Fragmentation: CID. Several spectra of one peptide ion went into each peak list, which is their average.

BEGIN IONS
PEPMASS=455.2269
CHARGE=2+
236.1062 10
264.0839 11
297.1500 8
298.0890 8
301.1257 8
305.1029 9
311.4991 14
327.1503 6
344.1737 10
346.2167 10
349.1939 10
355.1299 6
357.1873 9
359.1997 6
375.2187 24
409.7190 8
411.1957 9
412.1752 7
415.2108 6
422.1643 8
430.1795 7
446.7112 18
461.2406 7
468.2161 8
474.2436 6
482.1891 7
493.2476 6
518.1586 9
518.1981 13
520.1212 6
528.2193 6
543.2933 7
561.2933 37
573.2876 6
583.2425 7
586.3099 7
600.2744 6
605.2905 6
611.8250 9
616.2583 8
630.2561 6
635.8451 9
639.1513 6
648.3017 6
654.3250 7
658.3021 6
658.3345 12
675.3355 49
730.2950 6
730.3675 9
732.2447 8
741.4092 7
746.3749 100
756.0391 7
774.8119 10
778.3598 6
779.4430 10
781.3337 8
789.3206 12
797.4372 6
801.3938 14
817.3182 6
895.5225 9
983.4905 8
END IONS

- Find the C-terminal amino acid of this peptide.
  Lysine, symbol K.

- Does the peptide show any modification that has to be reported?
  No modifications to list.

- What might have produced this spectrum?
  YANWLDK
Confidence: 0.99
Other candidates: nothing close

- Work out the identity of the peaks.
  375.2187 (y3) | 446.7112 (p-NH3^2+) | 518.1981 (b4-NH3) | 561.2933 (y4) | 648.3017 (b5) | 658.3021 (y5-NH3) | 675.3355 (y5) | 746.3749 (y6)